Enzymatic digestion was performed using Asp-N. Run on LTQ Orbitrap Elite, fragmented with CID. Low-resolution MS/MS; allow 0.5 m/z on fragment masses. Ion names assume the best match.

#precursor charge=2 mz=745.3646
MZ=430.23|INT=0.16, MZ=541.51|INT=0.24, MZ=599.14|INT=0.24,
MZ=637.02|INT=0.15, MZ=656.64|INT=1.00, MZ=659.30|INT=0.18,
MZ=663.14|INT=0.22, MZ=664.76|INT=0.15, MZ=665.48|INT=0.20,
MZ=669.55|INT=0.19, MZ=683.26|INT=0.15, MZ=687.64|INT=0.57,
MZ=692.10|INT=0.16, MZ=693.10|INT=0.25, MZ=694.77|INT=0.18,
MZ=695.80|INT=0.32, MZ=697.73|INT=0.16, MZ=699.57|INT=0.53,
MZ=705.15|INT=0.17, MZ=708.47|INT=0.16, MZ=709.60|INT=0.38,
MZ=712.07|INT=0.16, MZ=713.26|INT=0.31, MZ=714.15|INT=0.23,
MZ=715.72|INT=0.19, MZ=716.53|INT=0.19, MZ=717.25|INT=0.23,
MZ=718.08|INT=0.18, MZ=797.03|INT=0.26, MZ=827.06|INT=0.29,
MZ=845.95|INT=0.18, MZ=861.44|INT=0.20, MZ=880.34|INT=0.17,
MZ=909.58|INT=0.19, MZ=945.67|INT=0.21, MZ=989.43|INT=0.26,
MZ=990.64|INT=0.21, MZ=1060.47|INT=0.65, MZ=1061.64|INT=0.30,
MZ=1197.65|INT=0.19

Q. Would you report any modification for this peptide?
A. Yes, carbamidomethylation on C13.

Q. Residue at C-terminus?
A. Cysteine, symbol C.

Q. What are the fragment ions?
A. 430.23 y3, 541.51 b5, 656.64 b12^2+, 989.43 b9, 1060.47 b10, 1061.64 b10 13C, 1197.65 b11

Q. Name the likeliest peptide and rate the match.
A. DLGVRYATLAHNC[+57.0215] [99%]

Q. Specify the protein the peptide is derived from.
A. Uncharacterized dipeptidase C3A11.10c (SPAC3A11.10c, O14124), residues 198 to 210.

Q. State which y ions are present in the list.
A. y3.

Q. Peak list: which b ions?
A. b5, b9, b10, b11 and b12.

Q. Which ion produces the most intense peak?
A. That's b12^2+ at m/z 656.64, in other words the first 12 residues (DLGVRYATLAHN), charge 2+.